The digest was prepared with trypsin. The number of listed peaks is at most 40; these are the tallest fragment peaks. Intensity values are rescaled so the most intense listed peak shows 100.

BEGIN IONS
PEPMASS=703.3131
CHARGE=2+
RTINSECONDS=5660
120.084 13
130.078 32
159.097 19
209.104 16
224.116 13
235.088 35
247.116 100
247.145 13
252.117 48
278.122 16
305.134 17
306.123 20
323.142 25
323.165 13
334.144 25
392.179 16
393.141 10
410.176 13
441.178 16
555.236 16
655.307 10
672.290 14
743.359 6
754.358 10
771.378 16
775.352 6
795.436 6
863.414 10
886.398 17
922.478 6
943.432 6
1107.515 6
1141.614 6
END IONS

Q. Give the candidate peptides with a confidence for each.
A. NHASYVVDWSPM (0.99)

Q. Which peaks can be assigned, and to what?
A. y2 247.12, y3 334.14, b2 252.12, b3 323.14, b4 410.18, b6 672.29, b7 771.38, b8 886.40, b2-NH3 235.09, b3-H2O 305.13, b3-NH3 306.12, b4-H2O 392.18, b4-NH3 393.14, b5-H2O 555.24, b6-NH3 655.31, b7-NH3 754.36, a2 224.12, HA internal 209.10

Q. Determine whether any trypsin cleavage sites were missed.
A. No missed sites.

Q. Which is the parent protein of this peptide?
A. S-ribosylhomocysteine lyase (luxS, O24931, Helicobacter pylori), residues 70 to 81.

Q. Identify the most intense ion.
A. The signal at m/z 247.116 is annotated y2: the last 2 residues (PM), charge 1+.

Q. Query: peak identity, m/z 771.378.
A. For m/z 771.378, the assignment is b7: the first 7 residues (NHASYVV), charge 1+.